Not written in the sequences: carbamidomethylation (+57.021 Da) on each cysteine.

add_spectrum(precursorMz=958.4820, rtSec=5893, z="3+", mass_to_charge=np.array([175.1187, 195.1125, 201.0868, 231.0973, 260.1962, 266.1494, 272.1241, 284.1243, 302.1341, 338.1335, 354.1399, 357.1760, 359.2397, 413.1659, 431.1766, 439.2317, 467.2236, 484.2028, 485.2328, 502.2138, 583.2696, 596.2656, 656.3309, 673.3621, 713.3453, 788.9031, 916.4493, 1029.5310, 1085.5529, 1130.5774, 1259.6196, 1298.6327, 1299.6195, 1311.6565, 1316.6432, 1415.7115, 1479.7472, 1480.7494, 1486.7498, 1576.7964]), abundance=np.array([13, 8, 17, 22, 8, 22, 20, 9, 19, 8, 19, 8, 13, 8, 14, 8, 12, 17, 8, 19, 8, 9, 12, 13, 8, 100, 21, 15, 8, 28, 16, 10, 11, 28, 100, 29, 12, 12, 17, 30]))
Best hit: EQNLEVSAGQIGAPPAPEGQTFQYTIK (90%)
PTMs: none | Monoisotopic mass: 2872.4243 Da | Intensity explained: 44% | Cleavages seen: 8 of 26 | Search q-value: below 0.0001 | Protein match: Efflux pump membrane transporter (SPO1397, Q5LTL7) | Protein positions: 211-237 | Organism: Ruegeria pomeroyi | Stretches of unproven order: E1-L4, S7-A13, P15-A16, P17-E18, G19-T25, I26-K27
Annotation: y2 260.1962, y9 1085.5529, y11 1311.6565, y11++ 656.3309, y13 1479.7472, y14 1576.7964, y14++ 788.9031, y22++ 1130.5774, b4 485.2328, b6 713.3453, b3-H2O 354.1399, b4-H2O 467.2236, b5-H2O 596.2656, internal-APP 266.1494, internal-PEG 284.1243, internal-NLE 357.1760, y13 isotope 1480.7494
Looks chimeric with: TEAEAVGETLNEAQDLAR, 2+, precursor 958.96. Ions: y1 175.1187, b2 231.0973, b3 302.1341, y3 359.2397, b4 431.1766, b5 502.2138, y6 673.3621, y8 916.4493, y9 1029.5310, y11 1259.6196, y12 1316.6432, y13 1415.7115, y14 1486.7498

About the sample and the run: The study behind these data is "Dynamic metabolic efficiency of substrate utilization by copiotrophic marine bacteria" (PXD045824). Organisms in this study: Alteromonas macleodii and Ruegeria pomeroyi DSS-3. Proteins were cut into peptides with trypsin. Note that the instrument was Orbitrap Fusion.